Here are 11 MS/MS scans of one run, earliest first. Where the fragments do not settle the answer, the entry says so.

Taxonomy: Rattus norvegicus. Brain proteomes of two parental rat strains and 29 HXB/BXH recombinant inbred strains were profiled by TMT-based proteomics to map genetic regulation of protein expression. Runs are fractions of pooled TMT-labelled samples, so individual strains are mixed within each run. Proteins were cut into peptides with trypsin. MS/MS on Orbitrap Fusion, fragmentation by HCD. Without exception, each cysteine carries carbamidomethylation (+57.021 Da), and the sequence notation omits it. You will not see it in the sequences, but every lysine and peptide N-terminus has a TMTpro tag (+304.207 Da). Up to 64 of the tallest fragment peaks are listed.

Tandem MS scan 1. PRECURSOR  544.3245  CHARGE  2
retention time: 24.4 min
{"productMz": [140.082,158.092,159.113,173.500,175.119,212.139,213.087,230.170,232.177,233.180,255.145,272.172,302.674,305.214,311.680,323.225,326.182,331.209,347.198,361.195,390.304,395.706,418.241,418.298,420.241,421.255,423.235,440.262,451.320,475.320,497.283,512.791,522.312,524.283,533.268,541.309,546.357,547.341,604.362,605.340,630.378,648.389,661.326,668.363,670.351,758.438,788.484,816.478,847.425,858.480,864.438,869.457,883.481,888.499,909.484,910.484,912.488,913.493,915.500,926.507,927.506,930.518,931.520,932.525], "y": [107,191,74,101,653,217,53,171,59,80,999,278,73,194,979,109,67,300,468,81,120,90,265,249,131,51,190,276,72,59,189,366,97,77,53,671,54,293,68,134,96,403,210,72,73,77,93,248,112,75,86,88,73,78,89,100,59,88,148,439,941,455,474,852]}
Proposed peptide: IETPAPR - 35%; or LETPAPR - 35%
Mass alone cannot separate the I and L versions.
Neutral mass: 1086.634 Da
Fragment matches, taking the likeliest candidate:
* 175.119 = y(1)
* 272.172 = y(2)
* 440.262 = y(4)
* 541.309 = y(5)
* 670.351 = y(6)
* 418.298 = b(1)
* 547.341 = b(2)
* 648.389 = b(3)
* 816.478 = b(5)
* 158.092 = y(1)-NH3
* 255.145 = y(2)-NH3
* 326.182 = y(3)-NH3
* 423.235 = y(4)-NH3
* 524.283 = y(5)-NH3
* 630.378 = b(3)-H2O
* 390.304 = a(1)
* 788.484 = a(5)
* 305.214 = whole tag

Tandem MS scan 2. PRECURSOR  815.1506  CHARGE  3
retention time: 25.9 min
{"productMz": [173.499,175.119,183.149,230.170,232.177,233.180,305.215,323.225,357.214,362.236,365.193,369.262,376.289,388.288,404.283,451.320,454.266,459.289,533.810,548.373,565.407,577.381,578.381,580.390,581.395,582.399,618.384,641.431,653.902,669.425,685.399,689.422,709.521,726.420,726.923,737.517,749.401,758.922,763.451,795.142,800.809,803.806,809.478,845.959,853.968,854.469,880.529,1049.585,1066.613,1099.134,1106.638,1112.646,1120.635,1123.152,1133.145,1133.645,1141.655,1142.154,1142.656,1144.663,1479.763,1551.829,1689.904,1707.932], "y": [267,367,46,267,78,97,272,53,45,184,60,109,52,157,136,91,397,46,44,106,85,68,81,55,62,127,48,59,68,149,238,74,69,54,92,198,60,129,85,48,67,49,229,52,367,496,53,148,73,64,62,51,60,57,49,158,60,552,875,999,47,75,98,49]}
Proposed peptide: KPLGSGSAAPQRPIATQR - 90%
Calculated mass: 2442.4316 Da
Share of listed intensity explained: 31%
Cleavages seen: 6 of 17
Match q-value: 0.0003
Neutral mass: 2442.430 Da
Fragment matches:
* 175.119 = y(1)
* 685.399 = y(6)
* 1066.613 = y(9)
* 533.810 = y(9) 2+
* 853.968 = y(17) 2+
* 737.517 = b(1)
* 369.262 = b(1) 2+
* 618.384 = b(7) 2+
* 653.902 = b(8) 2+
* 689.422 = b(9) 2+
* 1049.585 = y(9)-NH3
* 1479.763 = y(15)-NH3
* 1689.904 = y(17)-NH3
* 709.521 = a(1)
* 809.478 = precursor-NH3 3+
* 305.215 = whole tag
* 854.469 = y(17) 2+ iso1

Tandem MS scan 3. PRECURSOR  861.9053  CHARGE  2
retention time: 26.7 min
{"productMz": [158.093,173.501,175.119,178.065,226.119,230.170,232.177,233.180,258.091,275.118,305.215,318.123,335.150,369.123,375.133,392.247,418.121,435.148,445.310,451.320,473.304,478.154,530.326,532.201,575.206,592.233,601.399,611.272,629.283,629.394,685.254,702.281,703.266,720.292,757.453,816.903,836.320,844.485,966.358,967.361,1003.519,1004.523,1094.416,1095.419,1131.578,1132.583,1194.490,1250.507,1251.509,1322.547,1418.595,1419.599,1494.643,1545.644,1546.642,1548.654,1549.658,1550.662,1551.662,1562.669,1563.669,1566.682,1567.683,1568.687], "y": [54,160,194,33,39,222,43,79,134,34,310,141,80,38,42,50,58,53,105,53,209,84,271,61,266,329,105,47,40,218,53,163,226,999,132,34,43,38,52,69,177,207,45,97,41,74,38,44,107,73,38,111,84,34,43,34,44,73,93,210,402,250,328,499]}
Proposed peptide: PAGVQMDQPCCR - 90%
Calculated mass: 1721.7972 Da
Share of listed intensity explained: 54%
Cleavages seen: 8 of 11
Neutral mass: 1721.796 Da
Fragment matches:
* 175.119 = y(1)
* 335.150 = y(2)
* 592.233 = y(4)
* 720.292 = y(5)
* 966.358 = y(7)
* 1094.416 = y(8)
* 1250.507 = y(10)
* 473.304 = b(2)
* 530.326 = b(3)
* 629.394 = b(4)
* 757.453 = b(5)
* 1003.519 = b(7)
* 1131.578 = b(8)
* 158.093 = y(1)-NH3
* 318.123 = y(2)-NH3
* 478.154 = y(3)-NH3
* 575.206 = y(4)-NH3
* 703.266 = y(5)-NH3
* 445.310 = a(2)
* 601.399 = a(4)
* 226.119 = internal QP
* 258.091 = internal PC
* 375.133 = internal QMD
* 418.121 = internal PCC
* 305.215 = whole tag
* 1004.523 = b(7) iso1

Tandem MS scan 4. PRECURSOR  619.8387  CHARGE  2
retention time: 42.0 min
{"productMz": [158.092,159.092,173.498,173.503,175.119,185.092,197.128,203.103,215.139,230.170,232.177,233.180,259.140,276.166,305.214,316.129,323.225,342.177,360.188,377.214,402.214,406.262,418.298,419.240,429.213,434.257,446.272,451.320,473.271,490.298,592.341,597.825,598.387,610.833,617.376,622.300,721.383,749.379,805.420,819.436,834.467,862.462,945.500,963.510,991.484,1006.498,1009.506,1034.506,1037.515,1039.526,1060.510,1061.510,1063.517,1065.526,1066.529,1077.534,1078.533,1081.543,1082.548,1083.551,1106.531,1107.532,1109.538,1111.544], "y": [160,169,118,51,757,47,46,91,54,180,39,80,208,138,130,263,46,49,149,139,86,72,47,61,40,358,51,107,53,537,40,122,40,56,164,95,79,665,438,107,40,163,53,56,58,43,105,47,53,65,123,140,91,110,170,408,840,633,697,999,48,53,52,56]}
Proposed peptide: EWEITTR - 70%
Neutral mass: 1237.663 Da
Fragment matches:
* 175.119 = y(1)
* 276.166 = y(2)
* 377.214 = y(3)
* 490.298 = y(4)
* 805.420 = y(6)
* 434.257 = b(1)
* 749.379 = b(3)
* 862.462 = b(4)
* 963.510 = b(5)
* 158.092 = y(1)-NH3
* 259.140 = y(2)-NH3
* 360.188 = y(3)-NH3
* 473.271 = y(4)-NH3
* 945.500 = b(5)-H2O
* 406.262 = a(1)
* 592.341 = a(2)
* 721.383 = a(3)
* 834.467 = a(4)
* 610.833 = precursor-H2O 2+
* 429.213 = internal WEI
* 159.092 = immonium W
* 305.214 = whole tag

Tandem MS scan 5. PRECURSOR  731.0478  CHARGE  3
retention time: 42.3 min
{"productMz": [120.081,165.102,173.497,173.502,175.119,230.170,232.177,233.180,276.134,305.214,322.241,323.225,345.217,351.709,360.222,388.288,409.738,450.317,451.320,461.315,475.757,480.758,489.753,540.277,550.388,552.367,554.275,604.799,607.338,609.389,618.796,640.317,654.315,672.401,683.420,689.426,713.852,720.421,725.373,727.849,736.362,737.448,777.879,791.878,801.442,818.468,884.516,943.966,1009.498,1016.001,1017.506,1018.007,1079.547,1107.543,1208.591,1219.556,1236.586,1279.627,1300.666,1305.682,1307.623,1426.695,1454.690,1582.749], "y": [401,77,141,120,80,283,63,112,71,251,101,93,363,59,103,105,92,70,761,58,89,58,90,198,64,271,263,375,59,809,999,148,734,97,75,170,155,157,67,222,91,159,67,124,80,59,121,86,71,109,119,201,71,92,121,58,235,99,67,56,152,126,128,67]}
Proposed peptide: RLDECEEAFQGTK - 99%
Calculated mass: 2190.1236 Da
Share of listed intensity explained: 69%
Cleavages seen: 11 of 12
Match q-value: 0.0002
Neutral mass: 2190.122 Da
Fragment matches:
* 451.320 = y(1)
* 552.367 = y(2)
* 609.389 = y(3)
* 737.448 = y(4)
* 884.516 = y(5)
* 461.315 = b(1)
* 689.426 = b(3)
* 345.217 = b(3) 2+
* 818.468 = b(4)
* 409.738 = b(4) 2+
* 489.753 = b(5) 2+
* 1107.543 = b(6)
* 554.275 = b(6) 2+
* 1236.586 = b(7)
* 618.796 = b(7) 2+
* 1307.623 = b(8)
* 654.315 = b(8) 2+
* 1454.690 = b(9)
* 727.849 = b(9) 2+
* 1582.749 = b(10)
* 791.878 = b(10) 2+
* 720.421 = y(4)-NH3
* 360.222 = y(4)-H2O 2+
* 672.401 = b(3)-NH3
* 801.442 = b(4)-NH3
* 1219.556 = b(7)-NH3
* 1079.547 = a(6)
* 1208.591 = a(7)
* 1279.627 = a(8)
* 1426.695 = a(9)
* 725.373 = precursor-NH3 3+
* 276.134 = internal FQ
* 120.081 = immonium F
* 305.214 = whole tag

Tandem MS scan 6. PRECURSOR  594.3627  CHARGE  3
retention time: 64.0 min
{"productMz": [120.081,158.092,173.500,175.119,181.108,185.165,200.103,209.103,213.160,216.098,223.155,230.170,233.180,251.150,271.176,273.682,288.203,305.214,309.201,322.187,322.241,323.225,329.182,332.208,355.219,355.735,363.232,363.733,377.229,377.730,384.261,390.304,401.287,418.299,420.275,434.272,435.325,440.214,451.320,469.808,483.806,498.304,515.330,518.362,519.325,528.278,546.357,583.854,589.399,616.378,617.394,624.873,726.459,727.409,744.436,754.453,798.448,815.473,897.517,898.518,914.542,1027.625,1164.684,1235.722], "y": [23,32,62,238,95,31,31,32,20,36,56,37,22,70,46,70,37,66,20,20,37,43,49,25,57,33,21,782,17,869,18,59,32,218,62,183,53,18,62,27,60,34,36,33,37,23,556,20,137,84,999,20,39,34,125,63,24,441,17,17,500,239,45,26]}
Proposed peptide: LQAHLVAQTNLLR - 99%
Calculated mass: 1780.0644 Da
Share of listed intensity explained: 79%
Cleavages seen: 12 of 12
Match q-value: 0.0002
Neutral mass: 1780.066 Da
Fragment matches:
* 175.119 = y(1)
* 288.203 = y(2)
* 401.287 = y(3)
* 515.330 = y(4)
* 616.378 = y(5)
* 744.436 = y(6)
* 815.473 = y(7)
* 914.542 = y(8)
* 1027.625 = y(9)
* 1164.684 = y(10)
* 1235.722 = y(11)
* 418.299 = b(1)
* 546.357 = b(2)
* 617.394 = b(3)
* 754.453 = b(4)
* 377.730 = b(4) 2+
* 434.272 = b(5) 2+
* 483.806 = b(6) 2+
* 519.325 = b(7) 2+
* 158.092 = y(1)-NH3
* 271.176 = y(2)-NH3
* 384.261 = y(3)-NH3
* 498.304 = y(4)-NH3
* 727.409 = y(6)-NH3
* 798.448 = y(7)-NH3
* 897.517 = y(8)-NH3
* 624.873 = b(9)-H2O 2+
* 390.304 = a(1)
* 518.362 = a(2)
* 589.399 = a(3)
* 726.459 = a(4)
* 181.108 = internal AH-CO
* 185.165 = internal LV-CO
* 200.103 = internal QA
* 209.103 = internal AH
* 213.160 = internal LV
* 216.098 = internal TN
* 223.155 = internal HL-CO
* 251.150 = internal HL
* 322.187 = internal AHL
* 329.182 = internal TNL
* 305.214 = whole tag
* 898.518 = y(8)-NH3 iso1

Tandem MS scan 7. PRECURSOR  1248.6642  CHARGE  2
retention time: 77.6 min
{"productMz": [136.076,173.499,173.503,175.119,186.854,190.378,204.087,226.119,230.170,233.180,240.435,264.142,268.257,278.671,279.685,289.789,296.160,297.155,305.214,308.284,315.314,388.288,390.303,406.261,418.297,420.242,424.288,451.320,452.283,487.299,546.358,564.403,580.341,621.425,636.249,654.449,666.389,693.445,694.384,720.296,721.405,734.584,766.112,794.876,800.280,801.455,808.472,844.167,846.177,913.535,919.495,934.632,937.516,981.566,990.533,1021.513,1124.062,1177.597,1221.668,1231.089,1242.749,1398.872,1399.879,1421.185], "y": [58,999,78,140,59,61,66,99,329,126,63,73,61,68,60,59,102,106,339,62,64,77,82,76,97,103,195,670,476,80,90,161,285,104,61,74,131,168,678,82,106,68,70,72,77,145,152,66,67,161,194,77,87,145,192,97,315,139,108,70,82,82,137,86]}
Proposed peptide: FQNPQAEGVNAVEDEIK - 99%
Calculated mass: 2495.3153 Da
Share of listed intensity explained: 41%
Cleavages seen: 11 of 16
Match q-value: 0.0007
Neutral mass: 2495.314 Da
Fragment matches:
* 451.320 = y(1)
* 564.403 = y(2)
* 693.445 = y(3)
* 808.472 = y(4)
* 937.516 = y(5)
* 1221.668 = y(8)
* 452.283 = b(1)
* 580.341 = b(2)
* 694.384 = b(3)
* 919.495 = b(5)
* 990.533 = b(6)
* 424.288 = a(1)
* 666.389 = a(3)
* 297.155 = internal PQA
* 305.214 = whole tag

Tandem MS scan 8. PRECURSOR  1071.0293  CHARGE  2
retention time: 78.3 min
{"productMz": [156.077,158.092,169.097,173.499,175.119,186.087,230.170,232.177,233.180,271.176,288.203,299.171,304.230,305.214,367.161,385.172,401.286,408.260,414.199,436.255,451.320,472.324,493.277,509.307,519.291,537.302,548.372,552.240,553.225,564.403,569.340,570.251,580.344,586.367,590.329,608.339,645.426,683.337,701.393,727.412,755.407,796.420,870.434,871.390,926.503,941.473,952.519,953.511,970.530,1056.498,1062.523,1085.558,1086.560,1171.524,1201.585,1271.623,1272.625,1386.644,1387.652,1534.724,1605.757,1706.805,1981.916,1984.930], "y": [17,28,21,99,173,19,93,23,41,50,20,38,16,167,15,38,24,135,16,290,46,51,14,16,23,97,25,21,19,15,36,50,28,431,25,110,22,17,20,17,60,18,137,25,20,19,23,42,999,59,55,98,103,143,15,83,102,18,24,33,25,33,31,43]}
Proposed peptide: MTAFDADDPATDNALLR - 99%
Calculated mass: 2140.0431 Da
Share of listed intensity explained: 84%
Cleavages seen: 14 of 16
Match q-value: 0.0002
Neutral mass: 2140.044 Da
Fragment matches:
* 175.119 = y(1)
* 288.203 = y(2)
* 401.286 = y(3)
* 472.324 = y(4)
* 586.367 = y(5)
* 701.393 = y(6)
* 970.530 = y(9)
* 1085.558 = y(10)
* 1271.623 = y(12)
* 1386.644 = y(13)
* 436.255 = b(1)
* 537.302 = b(2)
* 608.339 = b(3)
* 755.407 = b(4)
* 870.434 = b(5)
* 941.473 = b(6)
* 1056.498 = b(7)
* 1171.524 = b(8)
* 158.092 = y(1)-NH3
* 271.176 = y(2)-NH3
* 569.340 = y(5)-NH3
* 952.519 = y(9)-H2O
* 953.511 = y(9)-NH3
* 519.291 = b(2)-H2O
* 590.329 = b(3)-H2O
* 408.260 = a(1)
* 509.307 = a(2)
* 580.344 = a(3)
* 727.412 = a(4)
* 1062.523 = precursor-NH3 2+
* 169.097 = internal PA
* 186.087 = internal NA
* 299.171 = internal NAL
* 385.172 = internal DPAT
* 414.199 = internal DNAL
* 570.251 = internal PATDNA
* 305.214 = whole tag
* 1086.560 = y(10) iso1
* 1272.625 = y(12) iso1
* 1387.652 = y(13) iso1

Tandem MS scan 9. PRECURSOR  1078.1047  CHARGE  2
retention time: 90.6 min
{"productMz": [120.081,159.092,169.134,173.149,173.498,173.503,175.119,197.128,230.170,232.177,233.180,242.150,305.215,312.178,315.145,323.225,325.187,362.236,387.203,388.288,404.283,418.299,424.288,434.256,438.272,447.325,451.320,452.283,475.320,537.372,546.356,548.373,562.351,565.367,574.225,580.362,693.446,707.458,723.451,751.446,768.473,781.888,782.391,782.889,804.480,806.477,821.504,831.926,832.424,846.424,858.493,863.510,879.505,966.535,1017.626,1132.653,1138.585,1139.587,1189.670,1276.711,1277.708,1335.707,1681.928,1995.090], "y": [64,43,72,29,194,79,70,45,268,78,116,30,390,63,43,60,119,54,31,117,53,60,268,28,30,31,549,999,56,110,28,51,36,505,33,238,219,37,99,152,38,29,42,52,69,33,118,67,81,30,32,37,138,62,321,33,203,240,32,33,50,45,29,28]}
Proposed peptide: FIWQSGDPVQLEK - 99%
Calculated mass: 2154.1970 Da
Share of listed intensity explained: 72%
Cleavages seen: 11 of 12
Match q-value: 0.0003
Neutral mass: 2154.195 Da
Fragment matches:
* 451.320 = y(1)
* 580.362 = y(2)
* 693.446 = y(3)
* 821.504 = y(4)
* 1017.626 = y(6)
* 1132.653 = y(7)
* 1189.670 = y(8)
* 1276.711 = y(9)
* 452.283 = b(1)
* 565.367 = b(2)
* 751.446 = b(3)
* 879.505 = b(4)
* 966.535 = b(5)
* 1138.585 = b(7)
* 562.351 = y(2)-H2O
* 804.480 = y(4)-NH3
* 424.288 = a(1)
* 537.372 = a(2)
* 723.451 = a(3)
* 169.134 = internal PV-CO
* 197.128 = internal PV
* 242.150 = internal QL
* 315.145 = internal WQ
* 325.187 = internal PVQ
* 438.272 = internal PVQL
* 120.081 = immonium F
* 159.092 = immonium W
* 305.215 = whole tag
* 1139.587 = b(7) iso1
* 1277.708 = y(9) iso1

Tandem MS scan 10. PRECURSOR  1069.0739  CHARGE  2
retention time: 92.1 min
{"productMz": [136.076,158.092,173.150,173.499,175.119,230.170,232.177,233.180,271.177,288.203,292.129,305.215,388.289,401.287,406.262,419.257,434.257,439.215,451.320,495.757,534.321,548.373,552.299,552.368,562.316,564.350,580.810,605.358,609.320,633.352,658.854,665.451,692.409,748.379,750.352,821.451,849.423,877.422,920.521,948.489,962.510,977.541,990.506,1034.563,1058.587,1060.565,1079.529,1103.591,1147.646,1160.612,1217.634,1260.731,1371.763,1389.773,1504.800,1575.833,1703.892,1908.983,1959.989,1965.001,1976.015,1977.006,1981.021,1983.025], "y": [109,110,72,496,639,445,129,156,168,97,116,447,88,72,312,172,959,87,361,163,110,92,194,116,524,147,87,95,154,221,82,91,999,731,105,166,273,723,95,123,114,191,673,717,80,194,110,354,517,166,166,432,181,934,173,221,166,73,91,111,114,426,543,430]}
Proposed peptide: EQADELLGGVEGAYILR - 99%
Calculated mass: 2136.1387 Da
Share of listed intensity explained: 70%
Cleavages seen: 15 of 16
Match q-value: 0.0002
Neutral mass: 2136.133 Da
Fragment matches:
* 175.119 = y(1)
* 288.203 = y(2)
* 401.287 = y(3)
* 564.350 = y(4)
* 692.409 = y(6)
* 821.451 = y(7)
* 920.521 = y(8)
* 977.541 = y(9)
* 1034.563 = y(10)
* 1147.646 = y(11)
* 1260.731 = y(12)
* 1389.773 = y(13)
* 1504.800 = y(14)
* 1575.833 = y(15)
* 1703.892 = y(16)
* 434.257 = b(1)
* 562.316 = b(2)
* 633.352 = b(3)
* 748.379 = b(4)
* 877.422 = b(5)
* 990.506 = b(6)
* 1103.591 = b(7)
* 1160.612 = b(8)
* 1217.634 = b(9)
* 158.092 = y(1)-NH3
* 271.177 = y(2)-NH3
* 1371.763 = y(13)-H2O
* 406.262 = a(1)
* 534.321 = a(2)
* 605.358 = a(3)
* 849.423 = a(5)
* 962.510 = a(6)
* 1060.565 = precursor-NH3 2+
* 292.129 = internal GAY
* 136.076 = immonium Y
* 305.215 = whole tag

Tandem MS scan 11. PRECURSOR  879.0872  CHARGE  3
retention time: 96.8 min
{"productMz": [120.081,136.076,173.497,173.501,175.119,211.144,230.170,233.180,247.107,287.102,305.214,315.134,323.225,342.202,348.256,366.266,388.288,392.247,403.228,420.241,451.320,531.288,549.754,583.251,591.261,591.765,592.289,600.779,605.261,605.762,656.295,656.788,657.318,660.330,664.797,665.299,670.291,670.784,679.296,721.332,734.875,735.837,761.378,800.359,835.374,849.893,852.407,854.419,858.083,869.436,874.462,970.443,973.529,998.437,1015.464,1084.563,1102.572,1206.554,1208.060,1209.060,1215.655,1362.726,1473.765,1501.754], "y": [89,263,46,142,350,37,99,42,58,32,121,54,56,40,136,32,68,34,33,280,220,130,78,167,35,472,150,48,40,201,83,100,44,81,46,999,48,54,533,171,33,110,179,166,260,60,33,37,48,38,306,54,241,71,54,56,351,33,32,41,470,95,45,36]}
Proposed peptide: NGDENYM[Oxidation]EFLEVLTEQLDR - 99%
Calculated mass: 2634.2444 Da
Share of listed intensity explained: 33%
Cleavages seen: 10 of 18
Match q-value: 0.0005
Neutral mass: 2634.240 Da
Fragment matches:
* 175.119 = y(1)
* 403.228 = y(3)
* 531.288 = y(4)
* 660.330 = y(5)
* 761.378 = y(6)
* 874.462 = y(7)
* 973.529 = y(8)
* 1102.572 = y(9)
* 1215.655 = y(10)
* 1362.726 = y(11)
* 1084.563 = y(9)-H2O
* 1473.765 = y(12)-H2O
* 342.202 = internal LEV
* 120.081 = immonium F
* 136.076 = immonium Y
* 305.214 = whole tag